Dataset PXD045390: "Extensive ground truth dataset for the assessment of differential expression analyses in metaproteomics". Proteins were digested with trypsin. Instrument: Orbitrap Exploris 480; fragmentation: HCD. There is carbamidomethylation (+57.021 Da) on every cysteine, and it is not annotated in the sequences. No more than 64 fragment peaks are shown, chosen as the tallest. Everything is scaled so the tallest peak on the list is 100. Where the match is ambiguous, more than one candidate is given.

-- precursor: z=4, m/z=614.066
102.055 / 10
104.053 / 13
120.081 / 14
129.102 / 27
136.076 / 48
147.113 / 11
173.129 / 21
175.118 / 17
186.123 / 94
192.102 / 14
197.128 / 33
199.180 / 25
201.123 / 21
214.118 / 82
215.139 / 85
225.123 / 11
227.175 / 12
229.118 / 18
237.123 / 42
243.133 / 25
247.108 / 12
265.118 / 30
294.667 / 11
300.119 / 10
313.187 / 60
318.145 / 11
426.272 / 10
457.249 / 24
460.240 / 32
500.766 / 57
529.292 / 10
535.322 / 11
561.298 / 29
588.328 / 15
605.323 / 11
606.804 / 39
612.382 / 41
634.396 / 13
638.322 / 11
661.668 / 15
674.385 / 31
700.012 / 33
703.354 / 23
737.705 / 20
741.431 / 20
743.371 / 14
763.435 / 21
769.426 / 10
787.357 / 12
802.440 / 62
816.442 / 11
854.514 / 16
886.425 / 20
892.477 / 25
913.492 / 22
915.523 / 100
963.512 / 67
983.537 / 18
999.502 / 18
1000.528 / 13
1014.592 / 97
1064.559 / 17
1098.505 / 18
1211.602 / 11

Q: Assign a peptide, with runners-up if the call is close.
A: EIIDAELRSDVPDSPIDKGPMR
Posterior probability: 99%

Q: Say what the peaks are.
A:
215.14: a_2
500.77: y_9^2
606.80: y_11^2
700.01: y_19^3
243.13: b_2
457.25: y_8^2
703.35: y_6
913.49: y_8
737.71: y_20^3
175.12: y_1
588.33: y_5
661.67: y_18^3
1000.53: y_9
104.05: M immonium
294.67: y_5^2
816.44: y_7
225.12: b_2-18
102.06: a_1
300.12: internal-PDS
Apparently also in the isolation window: YTAEEVGAIFK (2+, m/z 614.32): y_1 147.11, b_2 265.12, y_5 535.32, y_6 634.40, y_7 763.44, y_8 892.48, y_9 963.51, y_10 1064.56